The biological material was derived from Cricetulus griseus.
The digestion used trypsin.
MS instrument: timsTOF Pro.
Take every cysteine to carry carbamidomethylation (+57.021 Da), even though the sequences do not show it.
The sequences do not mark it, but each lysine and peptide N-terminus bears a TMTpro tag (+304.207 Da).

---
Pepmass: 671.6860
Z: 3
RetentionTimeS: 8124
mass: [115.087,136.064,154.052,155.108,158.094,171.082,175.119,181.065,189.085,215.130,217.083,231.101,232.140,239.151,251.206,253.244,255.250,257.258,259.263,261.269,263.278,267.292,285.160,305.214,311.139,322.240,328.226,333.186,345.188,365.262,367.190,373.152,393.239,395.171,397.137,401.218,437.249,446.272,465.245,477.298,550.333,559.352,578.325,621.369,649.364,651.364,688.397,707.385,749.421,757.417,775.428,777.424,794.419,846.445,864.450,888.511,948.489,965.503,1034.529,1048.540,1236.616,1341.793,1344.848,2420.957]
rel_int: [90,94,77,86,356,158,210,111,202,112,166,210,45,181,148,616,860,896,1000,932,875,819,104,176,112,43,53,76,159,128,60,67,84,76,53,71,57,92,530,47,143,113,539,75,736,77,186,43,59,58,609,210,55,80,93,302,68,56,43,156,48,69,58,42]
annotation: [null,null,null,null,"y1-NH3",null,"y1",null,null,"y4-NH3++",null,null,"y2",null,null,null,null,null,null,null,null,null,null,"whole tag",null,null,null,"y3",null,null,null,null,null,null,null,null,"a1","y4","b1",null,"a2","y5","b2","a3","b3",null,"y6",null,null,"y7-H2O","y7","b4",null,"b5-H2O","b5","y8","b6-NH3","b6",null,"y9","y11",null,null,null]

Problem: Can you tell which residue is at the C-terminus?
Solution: Arginine (R).

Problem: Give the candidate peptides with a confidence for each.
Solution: CLAQSTCLSELLTGR
Chance of being right: 0.99
Alternative assignments: -